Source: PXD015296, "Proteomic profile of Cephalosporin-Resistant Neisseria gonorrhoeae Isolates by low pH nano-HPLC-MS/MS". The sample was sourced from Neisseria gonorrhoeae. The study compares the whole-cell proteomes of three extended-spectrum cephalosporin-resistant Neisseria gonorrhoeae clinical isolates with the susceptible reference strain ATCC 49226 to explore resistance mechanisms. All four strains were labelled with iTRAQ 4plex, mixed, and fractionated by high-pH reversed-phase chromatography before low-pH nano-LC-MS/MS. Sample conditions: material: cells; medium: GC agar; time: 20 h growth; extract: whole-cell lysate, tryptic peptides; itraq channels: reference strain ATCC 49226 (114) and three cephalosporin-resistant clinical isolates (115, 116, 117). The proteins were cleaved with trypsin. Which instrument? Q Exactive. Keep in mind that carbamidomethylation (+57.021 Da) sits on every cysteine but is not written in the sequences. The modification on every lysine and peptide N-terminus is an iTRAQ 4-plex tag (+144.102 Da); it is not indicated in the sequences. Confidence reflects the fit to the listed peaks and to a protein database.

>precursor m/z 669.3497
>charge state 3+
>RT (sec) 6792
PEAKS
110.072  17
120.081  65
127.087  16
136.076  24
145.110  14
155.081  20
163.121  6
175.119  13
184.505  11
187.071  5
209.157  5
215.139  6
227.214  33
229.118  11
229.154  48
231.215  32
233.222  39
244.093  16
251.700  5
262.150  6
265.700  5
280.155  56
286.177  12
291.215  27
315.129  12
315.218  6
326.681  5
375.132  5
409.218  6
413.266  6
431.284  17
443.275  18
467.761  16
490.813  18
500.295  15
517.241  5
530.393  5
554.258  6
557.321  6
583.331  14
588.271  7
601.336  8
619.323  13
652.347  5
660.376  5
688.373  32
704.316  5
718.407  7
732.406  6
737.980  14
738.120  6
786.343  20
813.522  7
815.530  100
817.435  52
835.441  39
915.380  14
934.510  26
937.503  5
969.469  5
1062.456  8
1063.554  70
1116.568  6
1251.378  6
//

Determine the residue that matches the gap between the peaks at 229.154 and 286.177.
That is a gap of 57.023, so it matches glycine (G) (residue mass 57.021).

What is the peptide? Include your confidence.
  AVQGTSFVELADQMVGPL | 99%

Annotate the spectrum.
1063.554 b9; 120.081 immonium F; 817.435 b7-H2O; 229.154 y2; 835.441 b7; 688.373 b6; 934.510 b8; 443.275 b3; 500.295 b4; 583.331 b5-H2O; 145.110 tag ion; 286.177 y3; 315.129 internal ADQ; 601.336 b5; 315.218 b2; 375.132 internal DQM; 660.376 a6

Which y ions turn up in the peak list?
y2 and y3.

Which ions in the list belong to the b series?
b2, b3, b4, b5, b6, b7, b8 and b9.

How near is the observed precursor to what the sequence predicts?
Calc. m/z 669.3510, error -2.0 ppm.